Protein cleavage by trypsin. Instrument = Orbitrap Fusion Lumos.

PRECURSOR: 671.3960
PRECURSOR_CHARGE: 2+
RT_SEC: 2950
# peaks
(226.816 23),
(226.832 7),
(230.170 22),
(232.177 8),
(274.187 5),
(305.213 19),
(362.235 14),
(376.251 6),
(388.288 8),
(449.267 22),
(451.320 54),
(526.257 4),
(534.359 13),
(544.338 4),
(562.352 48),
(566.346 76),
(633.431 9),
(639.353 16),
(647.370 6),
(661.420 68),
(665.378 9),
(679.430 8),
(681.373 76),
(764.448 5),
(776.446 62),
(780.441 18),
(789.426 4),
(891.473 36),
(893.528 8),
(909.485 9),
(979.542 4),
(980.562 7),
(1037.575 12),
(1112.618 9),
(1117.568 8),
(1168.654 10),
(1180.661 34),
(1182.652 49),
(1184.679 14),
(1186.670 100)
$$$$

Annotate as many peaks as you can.
- 305.213: cleaved tag
- 362.235: b1+
- 449.267: b2+
- 451.320: y1+
- 534.359: a3+
- 544.338: b3-H2O+
- 562.352: b3+
- 566.346: y2+
- 661.420: b4+
- 681.373: y3+
- 776.446: b5+
- 780.441: y4+
- 891.473: b6+
- 893.528: y5+
- 980.562: y6+

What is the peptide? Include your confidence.
[TMTpro]-GSLVN[Deamidated]DK[TMTpro]
ID confidence: 0.99

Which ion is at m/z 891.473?
Ion: b6+. m/z: 891.473. Corresponds to the first 6 residues (GSLVND), charge 1+.

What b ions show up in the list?
b1, b2, b3, b4, b5 and b6.